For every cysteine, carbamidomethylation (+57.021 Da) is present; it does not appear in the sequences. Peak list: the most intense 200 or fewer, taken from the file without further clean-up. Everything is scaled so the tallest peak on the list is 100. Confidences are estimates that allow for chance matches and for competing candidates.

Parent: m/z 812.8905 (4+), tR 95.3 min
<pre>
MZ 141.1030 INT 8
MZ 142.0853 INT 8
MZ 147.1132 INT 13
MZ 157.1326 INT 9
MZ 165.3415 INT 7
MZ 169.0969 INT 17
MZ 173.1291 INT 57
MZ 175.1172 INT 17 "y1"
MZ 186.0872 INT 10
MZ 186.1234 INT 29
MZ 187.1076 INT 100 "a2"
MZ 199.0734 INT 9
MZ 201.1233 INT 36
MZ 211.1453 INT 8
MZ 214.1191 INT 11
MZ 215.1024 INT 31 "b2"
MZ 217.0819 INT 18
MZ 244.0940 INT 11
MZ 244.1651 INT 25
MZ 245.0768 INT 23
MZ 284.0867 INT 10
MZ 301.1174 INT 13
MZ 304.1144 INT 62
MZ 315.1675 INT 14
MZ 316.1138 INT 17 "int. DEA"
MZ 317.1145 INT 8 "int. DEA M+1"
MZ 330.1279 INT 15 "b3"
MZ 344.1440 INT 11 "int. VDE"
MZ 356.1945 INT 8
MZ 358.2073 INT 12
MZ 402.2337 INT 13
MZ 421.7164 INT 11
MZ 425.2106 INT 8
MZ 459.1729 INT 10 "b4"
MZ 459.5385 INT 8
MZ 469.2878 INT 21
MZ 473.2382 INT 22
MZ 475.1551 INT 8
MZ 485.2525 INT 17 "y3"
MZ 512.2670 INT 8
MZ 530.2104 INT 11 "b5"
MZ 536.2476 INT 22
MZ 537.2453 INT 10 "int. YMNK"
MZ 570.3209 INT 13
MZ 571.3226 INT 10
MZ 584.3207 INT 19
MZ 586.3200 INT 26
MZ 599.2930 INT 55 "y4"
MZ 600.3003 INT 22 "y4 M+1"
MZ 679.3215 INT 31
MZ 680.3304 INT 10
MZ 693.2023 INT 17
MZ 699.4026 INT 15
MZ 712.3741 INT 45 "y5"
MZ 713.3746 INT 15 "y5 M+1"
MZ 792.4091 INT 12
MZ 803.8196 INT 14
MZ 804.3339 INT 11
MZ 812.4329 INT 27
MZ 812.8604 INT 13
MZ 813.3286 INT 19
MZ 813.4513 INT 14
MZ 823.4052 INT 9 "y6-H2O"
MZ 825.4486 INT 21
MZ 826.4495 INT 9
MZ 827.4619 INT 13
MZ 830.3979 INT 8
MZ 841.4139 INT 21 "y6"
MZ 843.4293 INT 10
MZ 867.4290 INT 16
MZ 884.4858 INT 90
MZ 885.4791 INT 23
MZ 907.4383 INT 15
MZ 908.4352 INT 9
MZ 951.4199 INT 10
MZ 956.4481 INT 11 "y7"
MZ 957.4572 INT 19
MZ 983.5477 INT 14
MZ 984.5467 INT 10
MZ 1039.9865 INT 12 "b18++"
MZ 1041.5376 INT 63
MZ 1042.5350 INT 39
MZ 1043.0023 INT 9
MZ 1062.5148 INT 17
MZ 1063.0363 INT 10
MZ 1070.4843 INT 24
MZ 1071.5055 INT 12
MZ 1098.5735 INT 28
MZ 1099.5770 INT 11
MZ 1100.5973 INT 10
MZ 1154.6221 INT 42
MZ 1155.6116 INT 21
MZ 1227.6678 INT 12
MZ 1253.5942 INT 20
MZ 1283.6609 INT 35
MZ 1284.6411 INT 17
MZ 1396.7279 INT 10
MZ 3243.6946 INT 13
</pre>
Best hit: DVDEAYMNKVELESRLEGLTDEINFYR (confidence 0.90)
PTMs: none
Theoretical neutral mass: 3247.5343 Da
Precursor error: -0.4 ppm
Intensity explained: 23%
Bonds covered: 11 of 26
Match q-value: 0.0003
Stretches of unproven order: D1-V2, Y6-G18, L19-T20, F25-Y26
Probable second peptide in the scan: RQALDQLSEIGQDVGQLLDNPK, 3+, precursor 813.09. Ions: y1 147.1132, y2 244.1651, y3 358.2073, b4 469.2878, y4 473.2382, y5 586.3200, y6 699.4026, y7 827.4619, y8 884.4858, y9 983.5477, b9 1041.5376, y10 1098.5735, b10 1154.6221, y12 1283.6609

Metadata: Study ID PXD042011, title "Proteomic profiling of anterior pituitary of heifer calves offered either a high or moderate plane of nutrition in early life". Sample from Bos taurus. Sample details: material: anterior pituitary; time: 21 weeks of age. The sample was digested using trypsin. MS2 spectra: HCD, acquired on Q Exactive HF.